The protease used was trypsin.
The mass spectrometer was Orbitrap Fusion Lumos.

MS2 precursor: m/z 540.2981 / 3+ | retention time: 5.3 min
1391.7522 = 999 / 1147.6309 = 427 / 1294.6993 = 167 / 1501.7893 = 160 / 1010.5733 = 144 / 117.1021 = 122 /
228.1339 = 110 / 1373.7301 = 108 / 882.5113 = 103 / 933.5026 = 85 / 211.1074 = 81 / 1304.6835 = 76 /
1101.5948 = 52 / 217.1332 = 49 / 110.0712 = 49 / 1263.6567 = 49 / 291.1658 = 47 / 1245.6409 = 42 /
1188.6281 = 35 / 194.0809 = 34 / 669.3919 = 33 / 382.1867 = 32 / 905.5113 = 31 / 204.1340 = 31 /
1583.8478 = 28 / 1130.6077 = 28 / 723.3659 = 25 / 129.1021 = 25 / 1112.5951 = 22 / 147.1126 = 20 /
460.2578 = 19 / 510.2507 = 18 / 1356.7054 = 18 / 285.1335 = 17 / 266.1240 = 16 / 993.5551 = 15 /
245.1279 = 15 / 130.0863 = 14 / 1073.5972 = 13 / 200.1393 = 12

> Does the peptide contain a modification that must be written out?
Negative.

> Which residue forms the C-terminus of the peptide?
The residue is lysine (K).

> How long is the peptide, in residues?
15 residues in total.

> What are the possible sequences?
VQPFHQGRPLPASGK
Confidence in the match: confident, 99%
Next best: n/a

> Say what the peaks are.
- 147.1126: y1
- 204.1340: y2
- 291.1658: y3
- 669.3919: y7
- 882.5113: y9
- 1010.5733: y10
- 1147.6309: y11
- 1294.6993: y12
- 1391.7522: y13
- 228.1339: b2
- 129.1021: y1-H2O
- 130.0863: y1-NH3
- 993.5551: y10-NH3
- 1130.6077: y11-NH3
- 1373.7301: y13-H2O
- 1501.7893: y14-H2O
- 211.1074: b2-NH3
- 200.1393: a2
- 217.1332: internal PF-CO
- 245.1279: internal PF
- 266.1240: internal HQ
- 285.1335: internal FH
- 382.1867: internal PFH
- 723.3659: internal PFHQGR
- 110.0712: imm(H)

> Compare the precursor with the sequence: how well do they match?
The calculated m/z is 540.2986, so the error is -0.9 ppm.

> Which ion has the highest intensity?
For m/z 1391.7522, the assignment is y13: the last 13 residues (PFHQGRPLPASGK), charge 1+.

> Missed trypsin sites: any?
No missed cleavages.

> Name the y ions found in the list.
y1, y2, y3, y7, y9, y10, y11, y12 and y13.